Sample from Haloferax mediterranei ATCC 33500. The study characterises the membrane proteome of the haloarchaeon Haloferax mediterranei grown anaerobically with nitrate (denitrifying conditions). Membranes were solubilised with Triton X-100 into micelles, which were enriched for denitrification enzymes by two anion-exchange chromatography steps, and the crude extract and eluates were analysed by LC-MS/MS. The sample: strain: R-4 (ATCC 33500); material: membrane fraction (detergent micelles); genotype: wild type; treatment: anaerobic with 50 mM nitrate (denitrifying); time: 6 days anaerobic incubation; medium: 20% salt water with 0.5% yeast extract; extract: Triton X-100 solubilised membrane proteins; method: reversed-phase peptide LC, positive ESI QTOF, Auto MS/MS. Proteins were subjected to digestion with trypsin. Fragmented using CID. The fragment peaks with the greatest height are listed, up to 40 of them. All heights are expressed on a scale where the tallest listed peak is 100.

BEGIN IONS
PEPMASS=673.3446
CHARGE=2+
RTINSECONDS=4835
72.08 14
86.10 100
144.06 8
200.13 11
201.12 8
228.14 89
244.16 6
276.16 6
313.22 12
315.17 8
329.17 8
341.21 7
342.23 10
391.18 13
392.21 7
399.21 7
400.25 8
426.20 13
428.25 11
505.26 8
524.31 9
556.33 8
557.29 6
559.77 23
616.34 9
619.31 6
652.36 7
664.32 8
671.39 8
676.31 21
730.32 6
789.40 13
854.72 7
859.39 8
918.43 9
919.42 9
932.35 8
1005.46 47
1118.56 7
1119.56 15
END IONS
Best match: GGILSELGDLDEK, 0.99
Precursor mass error: -2.0 ppm; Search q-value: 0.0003; Protein: SpoOM family protein (HFX_5285, I3RA56); Position in protein: 207-219; Species: Haloferax mediterranei; Residues whose order the peaks leave open: G1-I3, G8-L10, E12-K13
Assignments: 86.10 (imm L/I); 201.12 (internal LS); 228.14 (b3); 276.16 (y2); 313.22 (a4); 341.21 (b4); 391.18 (y3); 400.25 (a5); 428.25 (b5); 557.29 (b6); 559.77 (y10++); 652.36 (b7-H2O); 676.31 (y6); 789.40 (y7); 918.43 (y8); 1005.46 (y9); 1118.56 (y10)